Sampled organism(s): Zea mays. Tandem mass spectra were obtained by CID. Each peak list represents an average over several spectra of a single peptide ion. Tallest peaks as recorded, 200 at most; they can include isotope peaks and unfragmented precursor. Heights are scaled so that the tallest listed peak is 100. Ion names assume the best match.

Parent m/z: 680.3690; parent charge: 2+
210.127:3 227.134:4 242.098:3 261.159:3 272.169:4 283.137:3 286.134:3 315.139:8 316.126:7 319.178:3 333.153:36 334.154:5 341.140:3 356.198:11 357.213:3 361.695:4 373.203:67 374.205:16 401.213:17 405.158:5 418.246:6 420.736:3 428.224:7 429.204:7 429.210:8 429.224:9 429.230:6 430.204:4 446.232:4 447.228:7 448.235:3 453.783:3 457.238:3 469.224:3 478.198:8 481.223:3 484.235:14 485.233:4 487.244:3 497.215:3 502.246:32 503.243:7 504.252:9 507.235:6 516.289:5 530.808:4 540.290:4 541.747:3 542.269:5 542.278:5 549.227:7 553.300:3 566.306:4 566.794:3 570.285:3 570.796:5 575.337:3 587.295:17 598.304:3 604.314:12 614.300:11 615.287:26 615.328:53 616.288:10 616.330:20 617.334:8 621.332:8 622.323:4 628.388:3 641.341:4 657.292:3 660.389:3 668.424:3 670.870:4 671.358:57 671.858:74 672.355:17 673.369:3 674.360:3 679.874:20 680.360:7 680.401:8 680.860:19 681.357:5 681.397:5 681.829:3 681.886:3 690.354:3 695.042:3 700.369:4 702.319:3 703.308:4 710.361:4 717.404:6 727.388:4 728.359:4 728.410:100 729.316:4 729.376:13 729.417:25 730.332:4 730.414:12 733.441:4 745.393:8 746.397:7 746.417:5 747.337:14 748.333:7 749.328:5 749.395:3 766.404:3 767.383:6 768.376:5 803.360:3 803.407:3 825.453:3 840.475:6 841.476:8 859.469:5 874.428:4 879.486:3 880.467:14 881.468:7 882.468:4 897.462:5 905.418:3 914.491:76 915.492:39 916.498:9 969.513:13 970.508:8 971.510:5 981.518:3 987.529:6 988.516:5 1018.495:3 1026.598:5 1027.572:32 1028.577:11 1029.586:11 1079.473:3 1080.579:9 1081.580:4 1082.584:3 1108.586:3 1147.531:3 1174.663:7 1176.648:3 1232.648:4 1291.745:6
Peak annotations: y3 = 373.203 | y4 = 502.246 | y5 = 615.328 | y6 = 728.410 | y7 = 914.491 | y8 = 1027.572 | b3 = 333.153 | b4 = 446.232 | b6 = 745.393 | b8 = 987.529 | y4-H2O = 484.235 | y5-NH3 = 598.304 | y6-NH3++ = 356.198 | y7-NH3 = 897.462 | b3-H2O = 315.139 | b3-NH3 = 316.126 | b4-H2O = 428.224 | b4-NH3 = 429.210 | b5-H2O = 614.300 | b5-NH3 = 615.287 | b6-H2O = 727.388 | b6-NH3 = 728.359 | b7-H2O = 840.475 | b8-H2O = 969.513 | a4 = 418.246 | a6 = 717.404 | parent-H2O++ = 671.358 | parent-NH3++ = 671.858 | parent++ = 680.360 | FL internal = 261.159 | FLW internal = 447.228 | LEPE internal = 469.224 | GFLW internal = 504.252 | b3 iso1 = 334.154 | y3 iso1 = 374.205 | FLW internal iso1 = 448.235 | y4-H2O iso1 = 485.233 | y4 iso1 = 503.243 | b5-NH3 iso1 = 616.288 | y5 iso1 = 616.330 | y5 iso2 = 617.334 | parent-NH3++ iso1 = 672.355 | y6 iso1 = 729.417 | y6 iso2 = 730.414 | b6 iso1 = 746.397 | y7 iso1 = 915.492 | y7 iso2 = 916.498 | b8-H2O iso1 = 970.508 | b8-H2O iso2 = 971.510 | b8 iso1 = 988.516 | y8 iso1 = 1028.577 | y8 iso2 = 1029.586
Ranking:
#1 QGFLWILEPEK: 99%
Share of listed intensity explained: 65%
Backbone bonds with an ion: 6 of 10
Order not fixed by the main ion series: Q1-F3, P9-K11